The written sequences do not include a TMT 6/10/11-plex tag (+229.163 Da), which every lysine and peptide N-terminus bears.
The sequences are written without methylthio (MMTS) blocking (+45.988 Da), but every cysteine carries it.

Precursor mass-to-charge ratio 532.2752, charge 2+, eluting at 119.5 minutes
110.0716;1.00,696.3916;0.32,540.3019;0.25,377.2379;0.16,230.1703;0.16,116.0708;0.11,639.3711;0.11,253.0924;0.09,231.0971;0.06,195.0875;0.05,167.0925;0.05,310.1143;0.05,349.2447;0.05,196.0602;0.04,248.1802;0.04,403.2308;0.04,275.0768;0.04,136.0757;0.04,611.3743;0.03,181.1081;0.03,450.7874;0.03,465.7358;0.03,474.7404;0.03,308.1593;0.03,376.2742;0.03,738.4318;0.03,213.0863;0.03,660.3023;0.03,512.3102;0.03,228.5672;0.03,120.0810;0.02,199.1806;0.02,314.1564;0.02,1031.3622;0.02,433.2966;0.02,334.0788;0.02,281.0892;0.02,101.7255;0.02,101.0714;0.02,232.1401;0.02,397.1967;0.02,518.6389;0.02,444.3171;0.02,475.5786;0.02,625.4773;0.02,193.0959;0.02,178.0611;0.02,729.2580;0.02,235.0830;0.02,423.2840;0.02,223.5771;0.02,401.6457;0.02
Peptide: FYVGHDP
Posterior probability: 98%
Modifications: only the fixed ones; Formula: C48[13C]4H71N10[15N]O13; Theoretical neutral mass: 1062.5337 Da; Order not fixed by the main ion series: none
Fragment annotation: {"110.0716": "imm H", "116.0708": "y1", "120.0810": "imm F", "136.0757": "imm Y", "167.0925": "GH-28 internal", "195.0875": "GH internal", "213.0863": "y2-18", "230.1703": "intact tag", "231.0971": "y2", "253.0924": "HD internal", "310.1143": "GHD internal", "349.2447": "a1", "377.2379": "b1", "465.7358": "b6-18^2", "474.7404": "b6^2", "512.3102": "a2", "540.3019": "b2", "611.3743": "a3", "639.3711": "b3", "696.3916": "b4"}

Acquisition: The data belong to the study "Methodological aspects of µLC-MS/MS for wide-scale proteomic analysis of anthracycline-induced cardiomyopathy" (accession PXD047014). Species sampled: Oryctolagus cuniculus. LV myocardium lysed in SDC/urea, TCEP/MMTS, acetone precipitation, Lys-C/trypsin digestion, TMT 10-plex labelling and pooling, high-pH reversed-phase fractionation, microflow (HALO C18, 1 mm) or nanoflow LC on Q Exactive Plus, positive mode MS2. Sample conditions: strain: New Zealand White; material: left ventricular myocardium; tmt channels: daunorubicin-treated and saline control, 3 animals each. The digestion used trypsin. The spectra were recorded with HCD fragmentation.